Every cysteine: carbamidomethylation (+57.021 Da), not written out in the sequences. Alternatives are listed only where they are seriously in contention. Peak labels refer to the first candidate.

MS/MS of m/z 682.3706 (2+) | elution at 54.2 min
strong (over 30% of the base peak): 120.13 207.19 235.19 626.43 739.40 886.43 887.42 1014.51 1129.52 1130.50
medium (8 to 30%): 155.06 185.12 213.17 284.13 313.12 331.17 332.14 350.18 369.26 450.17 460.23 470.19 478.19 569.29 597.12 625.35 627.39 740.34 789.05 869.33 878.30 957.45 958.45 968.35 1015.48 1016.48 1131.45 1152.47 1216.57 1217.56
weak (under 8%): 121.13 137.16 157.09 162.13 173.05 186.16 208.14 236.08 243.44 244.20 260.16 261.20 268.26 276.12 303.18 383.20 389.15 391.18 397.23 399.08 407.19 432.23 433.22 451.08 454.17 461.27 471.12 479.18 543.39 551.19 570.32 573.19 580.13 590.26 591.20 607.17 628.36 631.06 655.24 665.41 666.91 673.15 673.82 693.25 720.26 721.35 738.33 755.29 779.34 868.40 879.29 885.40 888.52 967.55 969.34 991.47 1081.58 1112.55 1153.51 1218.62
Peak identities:
155.06 → y1+
268.26 → y2+
369.26 → y3+
470.19 → y4+
569.29 → y5+
626.43 → y6+
739.40 → y7+
886.43 → y8+
957.45 → y9+
1014.51 → y10+
1129.52 → y11+
1216.57 → y12+
235.19 → b2+
350.18 → b3+
407.19 → b4+
478.19 → b5+
738.33 → b7+
551.19 → y5-H2O+
868.40 → y8-H2O+
1112.55 → y11-NH3+
332.14 → b3-H2O+
389.15 → b4-H2O+
460.23 → b5-H2O+
607.17 → b6-H2O+
720.26 → b7-H2O+
207.19 → a2+
450.17 → a5+
461.27 → b5-H2O+ M+1
471.12 → y4+ M+1
570.32 → y5+ M+1
627.39 → y6+ M+1
740.34 → y7+ M+1
887.42 → y8+ M+1
958.45 → y9+ M+1
1015.48 → y10+ M+1
1130.50 → y11+ M+1
1217.56 → y12+ M+1
Leading candidate: FSDGAFLGVTTLK[+8.0142]
Est. probability: 99%
Theoretical neutral mass: 1362.7275 Da
Precursor mass error: -0.6 ppm
Matched intensity: 61%
Bond coverage: 12 of 12
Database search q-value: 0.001
Observed mass: 1362.727 Da
Residues the ladder does not order: none

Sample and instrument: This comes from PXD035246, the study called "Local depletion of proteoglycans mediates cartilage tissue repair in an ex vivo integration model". Organism: Sus scrofa domesticus. Porcine articular cartilage explants were injured (cut) or left uninjured and cultured to study how damaged cartilage surfaces integrate. Newly synthesized proteins were labelled by pulsed SILAC (heavy arginine and lysine for 7 days after a light pre-culture) and the integration tissue was analysed by proteomics. The sample: material: articular cartilage explant; medium: SILAC DMEM with 10% dialyzed FBS, heavy arginine and lysine. Peptides were generated by digestion with trypsin. MS2 spectra: HCD, acquired on Orbitrap Fusion Lumos. Fragment m/z values are accurate only to about 0.5.